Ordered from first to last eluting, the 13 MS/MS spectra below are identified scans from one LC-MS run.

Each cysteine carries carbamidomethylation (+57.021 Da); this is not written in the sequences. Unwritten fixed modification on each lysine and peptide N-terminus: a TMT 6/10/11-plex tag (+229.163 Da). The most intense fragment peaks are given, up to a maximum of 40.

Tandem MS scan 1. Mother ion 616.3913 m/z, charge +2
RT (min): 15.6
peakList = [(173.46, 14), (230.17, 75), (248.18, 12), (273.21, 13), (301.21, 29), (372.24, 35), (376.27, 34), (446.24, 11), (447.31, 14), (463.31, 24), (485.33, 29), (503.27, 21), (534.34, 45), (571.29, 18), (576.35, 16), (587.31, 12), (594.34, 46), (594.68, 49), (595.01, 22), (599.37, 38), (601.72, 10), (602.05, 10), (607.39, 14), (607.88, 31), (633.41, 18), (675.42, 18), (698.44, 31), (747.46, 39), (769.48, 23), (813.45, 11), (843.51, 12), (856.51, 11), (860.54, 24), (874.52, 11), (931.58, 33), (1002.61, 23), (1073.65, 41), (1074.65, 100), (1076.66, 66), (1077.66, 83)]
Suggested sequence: AALNVASK (confident)
PTMs: only the fixed ones
Labelled peaks: cleaved tag = 230.17 | a1 = 273.21 | b1 = 301.21 | b2 = 372.24 | y1 = 376.27 | y2 = 463.31 | b3 = 485.33 | y3 = 534.34 | b4 = 599.37 | precursor-H2O++ = 607.39 | precursor-NH3++ = 607.88 | y4 = 633.41 | b5 = 698.44 | y5 = 747.46 | b6 = 769.48 | y6-NH3 = 843.51 | b7 = 856.51 | y6 = 860.54 | y7 = 931.58

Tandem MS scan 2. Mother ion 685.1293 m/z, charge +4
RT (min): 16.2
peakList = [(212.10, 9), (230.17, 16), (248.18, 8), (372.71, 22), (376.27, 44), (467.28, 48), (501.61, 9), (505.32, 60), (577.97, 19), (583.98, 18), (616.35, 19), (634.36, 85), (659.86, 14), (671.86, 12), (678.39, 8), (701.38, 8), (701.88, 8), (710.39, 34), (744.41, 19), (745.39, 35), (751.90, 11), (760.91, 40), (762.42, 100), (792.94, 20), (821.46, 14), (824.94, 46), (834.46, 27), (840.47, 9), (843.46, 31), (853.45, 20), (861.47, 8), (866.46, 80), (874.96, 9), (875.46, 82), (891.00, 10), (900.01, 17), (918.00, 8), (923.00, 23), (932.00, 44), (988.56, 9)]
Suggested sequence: M[+15.9949]QAKPNSSTTQTLIQEEK (confident)
PTMs: oxidation on M1
Labelled peaks: PN internal = 212.10 | cleaved tag = 230.17 | y4-H2O++ = 372.71 | y1 = 376.27 | b4++ = 467.28 | y2 = 505.32 | b7++ = 616.35 | y3 = 634.36 | b8++ = 659.86 | b9-H2O++ = 701.38 | b9-H2O++ isotope = 701.88 | b9++ = 710.39 | y4-H2O = 744.41 | y4-NH3 = 745.39 | b10-H2O++ = 751.90 | b10++ = 760.91 | y4 = 762.42 | b11++ = 824.94 | b12-H2O++ = 866.46 | b12++ = 875.46 | b13-H2O++ = 923.00 | b13++ = 932.00

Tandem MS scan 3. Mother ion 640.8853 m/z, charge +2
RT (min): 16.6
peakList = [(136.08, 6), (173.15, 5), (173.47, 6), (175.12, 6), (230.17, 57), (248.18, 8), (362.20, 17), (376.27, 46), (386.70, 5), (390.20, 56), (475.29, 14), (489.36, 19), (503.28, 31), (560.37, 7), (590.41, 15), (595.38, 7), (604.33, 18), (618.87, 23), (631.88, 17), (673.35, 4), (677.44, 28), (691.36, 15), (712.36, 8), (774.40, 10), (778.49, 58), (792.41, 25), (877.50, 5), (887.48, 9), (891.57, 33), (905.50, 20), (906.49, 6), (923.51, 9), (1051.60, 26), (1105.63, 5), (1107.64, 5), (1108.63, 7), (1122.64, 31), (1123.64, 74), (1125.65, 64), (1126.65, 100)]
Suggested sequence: CITSTIK (confident)
PTMs: only the fixed ones
Labelled peaks: cleaved tag = 230.17 | a1 = 362.20 | y1 = 376.27 | b1 = 390.20 | a2 = 475.29 | y2 = 489.36 | b2 = 503.28 | y3 = 590.41 | b3 = 604.33 | precursor-H2O++ = 631.88 | b4-H2O = 673.35 | y4 = 677.44 | b4 = 691.36 | b5-H2O = 774.40 | y5 = 778.49 | b5 = 792.41 | a6 = 877.50 | b6-H2O = 887.48 | y6 = 891.57 | b6 = 905.50

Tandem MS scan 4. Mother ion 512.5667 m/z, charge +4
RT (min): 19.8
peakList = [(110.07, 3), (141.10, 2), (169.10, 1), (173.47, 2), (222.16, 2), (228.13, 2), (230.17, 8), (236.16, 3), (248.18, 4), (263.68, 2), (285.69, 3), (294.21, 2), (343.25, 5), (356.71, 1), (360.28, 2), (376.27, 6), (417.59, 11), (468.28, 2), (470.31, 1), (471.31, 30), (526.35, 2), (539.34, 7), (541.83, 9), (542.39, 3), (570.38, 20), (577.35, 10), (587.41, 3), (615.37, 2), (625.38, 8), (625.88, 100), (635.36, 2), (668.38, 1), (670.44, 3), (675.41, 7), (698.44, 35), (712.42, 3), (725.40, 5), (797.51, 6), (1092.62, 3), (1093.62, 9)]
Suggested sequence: LQVQVPAKGEYK (confident)
PTMs: only the fixed ones
Labelled peaks: PA-CO internal = 141.10 | PA internal = 169.10 | QV internal = 228.13 | cleaved tag = 230.17 | b1 = 343.25 | y1 = 376.27 | y7+++ = 417.59 | b2 = 471.31 | PAK internal = 526.35 | y2 = 539.34 | y5++ = 541.83 | a3 = 542.39 | b3 = 570.38 | y6++ = 577.35 | y7++ = 625.88 | y3 = 668.38 | a4 = 670.44 | y8++ = 675.41 | b4 = 698.44 | PAKGE internal = 712.42 | y4 = 725.40 | b5 = 797.51

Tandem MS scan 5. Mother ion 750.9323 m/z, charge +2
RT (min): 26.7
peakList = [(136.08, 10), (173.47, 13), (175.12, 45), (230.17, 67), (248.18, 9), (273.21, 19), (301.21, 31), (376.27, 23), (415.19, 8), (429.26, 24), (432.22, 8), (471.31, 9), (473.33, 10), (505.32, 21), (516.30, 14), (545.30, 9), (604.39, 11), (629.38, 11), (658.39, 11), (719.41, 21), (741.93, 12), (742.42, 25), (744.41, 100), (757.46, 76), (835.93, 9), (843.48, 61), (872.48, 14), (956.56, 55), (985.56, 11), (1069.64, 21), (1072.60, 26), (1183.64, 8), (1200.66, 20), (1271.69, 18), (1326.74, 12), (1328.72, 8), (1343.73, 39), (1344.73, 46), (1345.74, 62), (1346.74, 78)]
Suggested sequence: AQSLDVLLQER (confident)
PTMs: only the fixed ones
Labelled peaks: y1 = 175.12 | cleaved tag = 230.17 | a1 = 273.21 | b1 = 301.21 | y3-NH3 = 415.19 | b2 = 429.26 | y3 = 432.22 | b3 = 516.30 | y4 = 545.30 | b4 = 629.38 | y5 = 658.39 | precursor-H2O++ = 741.93 | precursor-NH3++ = 742.42 | b5 = 744.41 | y6 = 757.46 | b6 = 843.48 | y7 = 872.48 | b7 = 956.56 | y8 = 985.56 | b8 = 1069.64 | y9 = 1072.60 | y10-NH3 = 1183.64 | y10 = 1200.66 | b10 = 1326.74

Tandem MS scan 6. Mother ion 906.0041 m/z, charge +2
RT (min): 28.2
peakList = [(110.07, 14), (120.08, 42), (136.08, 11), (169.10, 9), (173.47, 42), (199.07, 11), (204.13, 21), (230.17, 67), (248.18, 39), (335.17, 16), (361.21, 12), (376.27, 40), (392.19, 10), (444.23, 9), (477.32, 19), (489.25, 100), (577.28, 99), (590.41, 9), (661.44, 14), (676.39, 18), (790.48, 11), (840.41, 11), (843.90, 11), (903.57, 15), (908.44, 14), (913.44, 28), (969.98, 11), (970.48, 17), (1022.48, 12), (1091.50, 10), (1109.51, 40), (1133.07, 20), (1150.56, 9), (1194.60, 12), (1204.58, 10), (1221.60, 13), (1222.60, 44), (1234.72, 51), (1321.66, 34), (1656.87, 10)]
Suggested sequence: MTDPAYLEAITK (confident)
PTMs: only the fixed ones
Labelled peaks: imm Y = 136.08 | cleaved tag = 230.17 | b1 = 361.21 | y1 = 376.27 | y2 = 477.32 | b3 = 577.28 | y3 = 590.41 | y4 = 661.44 | y5 = 790.48 | y6 = 903.57 | b6 = 908.44 | b8 = 1150.56 | b9 = 1221.60 | y9 = 1234.72

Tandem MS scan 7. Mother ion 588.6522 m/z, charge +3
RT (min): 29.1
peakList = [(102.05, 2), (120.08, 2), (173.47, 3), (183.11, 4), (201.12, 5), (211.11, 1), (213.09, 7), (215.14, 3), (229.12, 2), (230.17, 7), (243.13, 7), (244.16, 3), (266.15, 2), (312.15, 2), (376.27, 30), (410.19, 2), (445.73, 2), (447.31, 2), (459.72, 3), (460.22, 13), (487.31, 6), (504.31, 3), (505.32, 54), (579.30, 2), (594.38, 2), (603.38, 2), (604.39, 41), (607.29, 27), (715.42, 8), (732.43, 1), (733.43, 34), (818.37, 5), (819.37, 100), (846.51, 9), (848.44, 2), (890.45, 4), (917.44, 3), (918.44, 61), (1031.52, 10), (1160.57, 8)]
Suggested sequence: DDFPDVLEVEK (confident)
PTMs: only the fixed ones
Labelled peaks: imm E = 102.05 | imm F = 120.08 | EV-CO internal = 201.12 | EV-H2O internal = 211.11 | PD internal = 213.09 | LE-CO internal = 215.14 | EV internal = 229.12 | cleaved tag = 230.17 | LE internal = 243.13 | y2-H2O++ = 244.16 | PDV internal = 312.15 | y1 = 376.27 | b2 = 460.22 | y2-H2O = 487.31 | y2 = 505.32 | a3 = 579.30 | y3 = 604.39 | b3 = 607.29 | y4-H2O = 715.42 | y4 = 733.43 | b5 = 819.37 | y5 = 846.51 | a6 = 890.45 | b6 = 918.44 | b7 = 1031.52 | b8 = 1160.57

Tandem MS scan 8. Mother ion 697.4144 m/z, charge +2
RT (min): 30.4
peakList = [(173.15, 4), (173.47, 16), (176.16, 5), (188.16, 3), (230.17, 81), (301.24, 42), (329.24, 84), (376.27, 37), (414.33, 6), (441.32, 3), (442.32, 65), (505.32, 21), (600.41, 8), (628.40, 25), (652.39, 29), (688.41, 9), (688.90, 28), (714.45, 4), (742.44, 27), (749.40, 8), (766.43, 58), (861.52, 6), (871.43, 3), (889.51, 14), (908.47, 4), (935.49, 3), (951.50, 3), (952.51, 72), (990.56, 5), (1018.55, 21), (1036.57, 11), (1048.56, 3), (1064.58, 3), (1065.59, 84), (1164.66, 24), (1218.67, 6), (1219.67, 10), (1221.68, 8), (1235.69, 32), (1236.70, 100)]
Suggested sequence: VLWNFEK (confident)
PTMs: only the fixed ones
Labelled peaks: cleaved tag = 230.17 | a1 = 301.24 | b1 = 329.24 | y1 = 376.27 | a2 = 414.33 | b2 = 442.32 | y2 = 505.32 | a3 = 600.41 | b3 = 628.40 | y3 = 652.39 | precursor-H2O++ = 688.41 | precursor-NH3++ = 688.90 | a4 = 714.45 | b4 = 742.44 | y4-NH3 = 749.40 | y4 = 766.43 | a5 = 861.52 | b5 = 889.51 | y5-NH3 = 935.49 | y5 = 952.51 | a6 = 990.56 | b6 = 1018.55 | y6-NH3 = 1048.56 | y6 = 1065.59

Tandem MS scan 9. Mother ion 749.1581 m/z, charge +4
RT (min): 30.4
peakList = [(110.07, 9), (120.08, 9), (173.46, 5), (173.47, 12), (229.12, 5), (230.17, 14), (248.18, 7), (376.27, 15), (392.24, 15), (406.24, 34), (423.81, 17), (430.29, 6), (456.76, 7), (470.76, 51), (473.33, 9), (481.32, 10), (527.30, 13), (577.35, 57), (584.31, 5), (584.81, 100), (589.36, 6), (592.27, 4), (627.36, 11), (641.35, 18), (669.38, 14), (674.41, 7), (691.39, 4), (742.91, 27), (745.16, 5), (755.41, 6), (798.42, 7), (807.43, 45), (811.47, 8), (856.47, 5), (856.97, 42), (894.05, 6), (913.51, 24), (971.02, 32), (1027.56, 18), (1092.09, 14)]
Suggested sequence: VTFPHELDIVEFCTDDLKK (confident)
PTMs: only the fixed ones
Labelled peaks: imm H = 110.07 | imm F = 120.08 | LD internal = 229.12 | cleaved tag = 230.17 | y1 = 376.27 | b5++ = 406.24 | y3++ = 423.81 | b2 = 430.29 | b6++ = 470.76 | y4++ = 481.32 | b7++ = 527.30 | b3 = 577.35 | b8++ = 584.81 | y6++ = 589.36 | PHELD internal = 592.27 | b9++ = 641.35 | y7++ = 669.38 | b4 = 674.41 | y8++ = 742.91 | b11++ = 755.41 | y9-H2O++ = 798.42 | y9++ = 807.43 | b5 = 811.47 | y10++ = 856.97 | y11++ = 913.51 | y12++ = 971.02 | y13++ = 1027.56 | y14++ = 1092.09

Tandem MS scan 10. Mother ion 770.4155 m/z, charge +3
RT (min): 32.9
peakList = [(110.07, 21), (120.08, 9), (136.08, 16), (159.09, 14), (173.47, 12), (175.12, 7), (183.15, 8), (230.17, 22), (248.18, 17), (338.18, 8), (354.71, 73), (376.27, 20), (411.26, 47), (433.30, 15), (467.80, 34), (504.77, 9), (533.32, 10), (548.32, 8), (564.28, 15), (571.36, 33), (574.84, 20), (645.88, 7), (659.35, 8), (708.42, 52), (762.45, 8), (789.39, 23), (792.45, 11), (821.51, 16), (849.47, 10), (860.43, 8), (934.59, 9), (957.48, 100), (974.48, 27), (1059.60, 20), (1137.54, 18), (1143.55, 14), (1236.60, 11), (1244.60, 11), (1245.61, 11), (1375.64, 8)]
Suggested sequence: VLEHILMTWPAPQPEYR (confident)
PTMs: only the fixed ones
Labelled peaks: imm H = 110.07 | imm Y = 136.08 | imm W = 159.09 | y1 = 175.12 | cleaved tag = 230.17 | y2 = 338.18 | b4++ = 354.71 | b5++ = 411.26 | b6++ = 467.80 | b7++ = 533.32 | y4 = 564.28 | b3 = 571.36 | b8-H2O++ = 574.84 | b4 = 708.42 | y6 = 789.39 | b5 = 821.51 | y7 = 860.43 | b6 = 934.59 | y8 = 957.48 | y9 = 1143.55 | y10 = 1244.60 | y10 isotope = 1245.61 | y11 = 1375.64

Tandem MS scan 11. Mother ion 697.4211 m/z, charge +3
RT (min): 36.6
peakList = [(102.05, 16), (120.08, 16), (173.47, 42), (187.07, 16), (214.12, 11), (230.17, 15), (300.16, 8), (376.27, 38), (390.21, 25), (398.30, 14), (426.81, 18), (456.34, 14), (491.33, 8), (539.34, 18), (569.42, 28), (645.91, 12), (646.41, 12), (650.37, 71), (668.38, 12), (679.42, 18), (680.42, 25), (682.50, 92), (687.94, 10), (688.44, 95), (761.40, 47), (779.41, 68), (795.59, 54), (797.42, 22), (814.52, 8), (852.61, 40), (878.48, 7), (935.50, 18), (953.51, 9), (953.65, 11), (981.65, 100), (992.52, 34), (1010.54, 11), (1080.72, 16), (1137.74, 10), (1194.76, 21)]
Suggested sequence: ILLLLGEVGGVEEYK (confident)
PTMs: only the fixed ones
Labelled peaks: imm E = 102.05 | GE internal = 187.07 | VGG internal = 214.12 | cleaved tag = 230.17 | LGE internal = 300.16 | y1 = 376.27 | y4-H2O++ = 390.21 | b2 = 456.34 | y2 = 539.34 | b3 = 569.42 | y3-H2O = 650.37 | y3 = 668.38 | b4 = 682.50 | y4-H2O = 779.41 | b5 = 795.59 | y4 = 797.42 | b6 = 852.61 | y5-H2O = 878.48 | y6-H2O = 935.50 | y6 = 953.51 | a7 = 953.65 | b7 = 981.65 | y7-H2O = 992.52 | y7 = 1010.54 | b8 = 1080.72 | b9 = 1137.74 | b10 = 1194.76

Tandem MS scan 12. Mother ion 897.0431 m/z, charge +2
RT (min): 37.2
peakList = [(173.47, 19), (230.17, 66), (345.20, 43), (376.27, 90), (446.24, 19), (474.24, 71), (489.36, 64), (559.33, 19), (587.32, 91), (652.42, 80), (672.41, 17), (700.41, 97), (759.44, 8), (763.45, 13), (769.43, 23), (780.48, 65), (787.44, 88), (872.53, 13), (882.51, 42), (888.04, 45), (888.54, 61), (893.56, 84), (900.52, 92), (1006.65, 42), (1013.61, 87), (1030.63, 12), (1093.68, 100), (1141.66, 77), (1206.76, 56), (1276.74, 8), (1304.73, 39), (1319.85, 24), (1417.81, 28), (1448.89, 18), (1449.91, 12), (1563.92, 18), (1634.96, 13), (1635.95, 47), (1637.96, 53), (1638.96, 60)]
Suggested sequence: DELLSLLQYLK (confident)
PTMs: only the fixed ones
Labelled peaks: cleaved tag = 230.17 | b1 = 345.20 | y1 = 376.27 | a2 = 446.24 | b2 = 474.24 | y2 = 489.36 | a3 = 559.33 | b3 = 587.32 | y3 = 652.42 | a4 = 672.41 | b4 = 700.41 | a5 = 759.44 | y4-NH3 = 763.45 | b5-H2O = 769.43 | y4 = 780.48 | b5 = 787.44 | a6 = 872.53 | b6-H2O = 882.51 | precursor-H2O++ = 888.04 | precursor-NH3++ = 888.54 | y5 = 893.56 | b6 = 900.52 | y6 = 1006.65 | b7 = 1013.61 | y7 = 1093.68 | b8 = 1141.66 | y8 = 1206.76 | b9 = 1304.73 | y9 = 1319.85 | b10 = 1417.81 | y10 = 1448.89

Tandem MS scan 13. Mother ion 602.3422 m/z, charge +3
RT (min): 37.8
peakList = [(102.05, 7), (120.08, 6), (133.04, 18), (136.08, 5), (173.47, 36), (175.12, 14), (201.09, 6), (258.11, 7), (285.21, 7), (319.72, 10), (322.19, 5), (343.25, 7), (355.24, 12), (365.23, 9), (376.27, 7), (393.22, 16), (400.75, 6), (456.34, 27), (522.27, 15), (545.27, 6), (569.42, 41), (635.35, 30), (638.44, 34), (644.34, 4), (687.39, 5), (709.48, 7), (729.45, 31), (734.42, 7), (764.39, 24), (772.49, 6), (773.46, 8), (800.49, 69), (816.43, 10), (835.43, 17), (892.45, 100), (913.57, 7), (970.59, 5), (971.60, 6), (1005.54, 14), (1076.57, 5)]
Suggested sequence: LLICAIGAELEAFR (confident)
PTMs: only the fixed ones
Labelled peaks: imm E = 102.05 | imm F = 120.08 | imm C(cam) = 133.04 | y1 = 175.12 | AE internal = 201.09 | GAE internal = 258.11 | y2 = 322.19 | b1 = 343.25 | y3 = 393.22 | b2 = 456.34 | y4 = 522.27 | b3 = 569.42 | y5 = 635.35 | b4 = 729.45 | y6 = 764.39 | a5 = 772.49 | b5 = 800.49 | y7 = 835.43 | y8 = 892.45 | b6 = 913.57 | b7 = 970.59 | y9 = 1005.54 | y10 = 1076.57

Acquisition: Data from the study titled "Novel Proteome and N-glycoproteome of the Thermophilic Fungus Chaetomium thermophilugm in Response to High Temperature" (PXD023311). Sample origin: Thermochaetoides thermophila. Recorded for this sample: strain: CGMCC 3.17990; material: mycelium; medium: CCM medium; time: 3 days growth; temperature: 30, 50 and 55 °C mixed in one TMT set; fraction: 2. Digested with trypsin. Which instrument and fragmentation? Q Exactive Plus and HCD.